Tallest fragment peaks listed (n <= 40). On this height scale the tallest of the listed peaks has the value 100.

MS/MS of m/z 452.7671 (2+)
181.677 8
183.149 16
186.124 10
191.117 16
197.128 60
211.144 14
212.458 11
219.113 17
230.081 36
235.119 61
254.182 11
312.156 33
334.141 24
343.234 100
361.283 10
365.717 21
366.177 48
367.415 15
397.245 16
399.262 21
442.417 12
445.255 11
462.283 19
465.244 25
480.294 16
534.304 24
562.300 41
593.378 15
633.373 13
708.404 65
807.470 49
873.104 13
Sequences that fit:
1. PVDIHPVK, 99%
Explained intensity: 65%; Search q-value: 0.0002; Termini: one end was not made by the enzyme
Assignments: b2 197.128; internal-HP 235.119; b3 312.156; y3 343.234; internal-DIH 366.177; y4-H2O 462.283; internal-VDIH 465.244; y4 480.294; a5 534.304; b5 562.300; y5 593.378; y6 708.404; y7 807.470

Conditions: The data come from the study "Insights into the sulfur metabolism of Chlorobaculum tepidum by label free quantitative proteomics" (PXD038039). The sample derives from Chlorobaculum tepidum TLS. Conditions of this sample: material: whole cell lysate; time: 40 hours post incubation. Enzyme used for proteolysis: trypsin. MS2 fragmentation method: HCD.